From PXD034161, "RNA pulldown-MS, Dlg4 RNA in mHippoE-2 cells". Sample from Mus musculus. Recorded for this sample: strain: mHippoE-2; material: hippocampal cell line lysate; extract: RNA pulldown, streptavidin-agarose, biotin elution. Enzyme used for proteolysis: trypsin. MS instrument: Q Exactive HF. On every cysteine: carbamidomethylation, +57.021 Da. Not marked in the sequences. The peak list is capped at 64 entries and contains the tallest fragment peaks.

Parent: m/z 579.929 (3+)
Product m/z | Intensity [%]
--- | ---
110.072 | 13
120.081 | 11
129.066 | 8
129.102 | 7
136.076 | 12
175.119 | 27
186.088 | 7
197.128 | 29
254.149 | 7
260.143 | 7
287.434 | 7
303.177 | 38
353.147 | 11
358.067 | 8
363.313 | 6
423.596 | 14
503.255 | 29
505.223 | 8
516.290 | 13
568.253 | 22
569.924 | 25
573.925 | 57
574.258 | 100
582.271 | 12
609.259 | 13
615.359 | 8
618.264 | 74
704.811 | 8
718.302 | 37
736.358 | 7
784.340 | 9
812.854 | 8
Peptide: IIQEEM(+15.99)EVCSEAAGR
Confidence in the match: probable
Modifications: oxidation on M6
Elemental formula: C69H116N20O28S2
Calculated monoisotopic mass: 1736.7709 Da
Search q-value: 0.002
Source protein: Protein prenyltransferase alpha subunit repeat containing 1 (Ptar1, A0A494B9V8)
Position in protein: 176-190
Organism: Mus musculus
Observed mass: 1736.765 Da
Stretches of unproven order: I2-S10, E11-A12, A13-G14
Matched peaks:
y1: 175.119
y3: 303.177
y5: 503.255
y14^2: 812.854
prec-H2O^3: 573.925
prec-NH3^3: 574.258
internal AG: 129.066